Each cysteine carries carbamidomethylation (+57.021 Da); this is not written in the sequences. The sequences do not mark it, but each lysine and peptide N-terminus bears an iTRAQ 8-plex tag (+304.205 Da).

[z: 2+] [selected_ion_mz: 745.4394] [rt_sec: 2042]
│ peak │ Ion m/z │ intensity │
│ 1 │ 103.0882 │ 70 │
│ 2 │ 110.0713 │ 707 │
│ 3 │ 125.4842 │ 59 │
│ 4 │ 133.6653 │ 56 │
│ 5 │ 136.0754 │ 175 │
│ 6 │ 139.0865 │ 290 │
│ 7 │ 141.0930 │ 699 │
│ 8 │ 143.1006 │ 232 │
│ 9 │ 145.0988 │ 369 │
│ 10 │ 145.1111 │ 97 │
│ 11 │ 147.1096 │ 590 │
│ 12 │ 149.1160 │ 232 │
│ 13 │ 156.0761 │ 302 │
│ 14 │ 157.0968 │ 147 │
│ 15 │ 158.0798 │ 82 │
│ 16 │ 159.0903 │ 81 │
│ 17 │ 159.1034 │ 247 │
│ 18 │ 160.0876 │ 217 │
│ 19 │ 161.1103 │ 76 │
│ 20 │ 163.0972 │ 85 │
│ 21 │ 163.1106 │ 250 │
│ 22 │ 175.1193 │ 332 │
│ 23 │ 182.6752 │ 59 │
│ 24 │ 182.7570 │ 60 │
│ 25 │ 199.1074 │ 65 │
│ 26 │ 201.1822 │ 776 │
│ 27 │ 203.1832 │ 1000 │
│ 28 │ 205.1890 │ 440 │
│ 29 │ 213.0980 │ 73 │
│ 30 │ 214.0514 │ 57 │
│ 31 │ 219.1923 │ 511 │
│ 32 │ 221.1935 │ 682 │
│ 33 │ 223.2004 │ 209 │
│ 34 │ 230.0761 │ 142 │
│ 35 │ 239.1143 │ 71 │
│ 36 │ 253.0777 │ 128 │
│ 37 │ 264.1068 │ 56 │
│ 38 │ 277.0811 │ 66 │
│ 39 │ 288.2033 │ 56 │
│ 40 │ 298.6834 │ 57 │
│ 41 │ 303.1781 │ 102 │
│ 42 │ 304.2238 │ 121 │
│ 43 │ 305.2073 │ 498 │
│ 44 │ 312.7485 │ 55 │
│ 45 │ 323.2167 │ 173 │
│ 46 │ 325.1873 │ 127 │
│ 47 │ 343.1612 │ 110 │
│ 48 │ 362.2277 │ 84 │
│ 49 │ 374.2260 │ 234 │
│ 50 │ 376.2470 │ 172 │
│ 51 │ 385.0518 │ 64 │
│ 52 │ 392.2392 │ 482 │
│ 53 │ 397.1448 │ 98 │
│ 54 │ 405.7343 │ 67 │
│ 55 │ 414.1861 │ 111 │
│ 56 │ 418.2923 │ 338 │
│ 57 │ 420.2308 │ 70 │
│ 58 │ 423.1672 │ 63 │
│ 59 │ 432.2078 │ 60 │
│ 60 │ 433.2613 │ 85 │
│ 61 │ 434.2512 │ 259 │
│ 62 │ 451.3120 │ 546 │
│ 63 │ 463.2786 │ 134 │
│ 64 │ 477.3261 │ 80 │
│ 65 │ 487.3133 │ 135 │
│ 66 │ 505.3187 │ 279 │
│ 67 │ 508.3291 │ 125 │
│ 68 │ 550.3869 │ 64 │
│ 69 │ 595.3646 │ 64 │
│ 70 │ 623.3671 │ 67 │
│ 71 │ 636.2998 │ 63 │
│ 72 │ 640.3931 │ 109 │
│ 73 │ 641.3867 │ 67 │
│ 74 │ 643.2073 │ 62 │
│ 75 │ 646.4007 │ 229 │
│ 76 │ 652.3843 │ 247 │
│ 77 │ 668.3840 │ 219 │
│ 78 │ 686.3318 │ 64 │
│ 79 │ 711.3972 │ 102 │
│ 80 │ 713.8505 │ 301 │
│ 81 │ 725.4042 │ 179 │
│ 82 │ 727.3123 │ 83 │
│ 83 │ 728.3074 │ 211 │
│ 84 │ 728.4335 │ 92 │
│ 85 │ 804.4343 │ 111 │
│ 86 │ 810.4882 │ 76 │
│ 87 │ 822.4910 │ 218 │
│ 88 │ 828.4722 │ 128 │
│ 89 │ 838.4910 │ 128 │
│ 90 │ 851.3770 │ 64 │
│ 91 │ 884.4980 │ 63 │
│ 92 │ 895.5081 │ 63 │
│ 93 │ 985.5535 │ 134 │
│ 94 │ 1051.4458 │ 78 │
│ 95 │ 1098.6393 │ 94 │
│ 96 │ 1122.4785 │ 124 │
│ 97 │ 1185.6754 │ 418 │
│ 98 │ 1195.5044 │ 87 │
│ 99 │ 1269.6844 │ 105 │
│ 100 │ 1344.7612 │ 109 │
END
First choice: SLYGLGGSK
Chance of being right: 99%
Elemental formula: C53[13C]14H112N16[15N]2O19
Monoisotopic mass: 1488.8762 Da
Precursor error: -8.0 ppm
Bond coverage: 7 of 8
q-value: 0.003
Labelled peaks:
136.0754 immonium Y
305.2073 intact tag
392.2392 b1
451.3120 y1
477.3261 a2
487.3133 b2-H2O
505.3187 b2
595.3646 y3
640.3931 a3
652.3843 y4
668.3840 b3
725.4042 b4
810.4882 a5
822.4910 y6
838.4910 b5
895.5081 b6
985.5535 y7
1098.6393 y8

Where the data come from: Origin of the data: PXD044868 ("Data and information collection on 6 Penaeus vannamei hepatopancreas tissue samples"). The analysed material came from Penaeus vannamei. Digested with trypsin. The instrument was Q Exactive HF.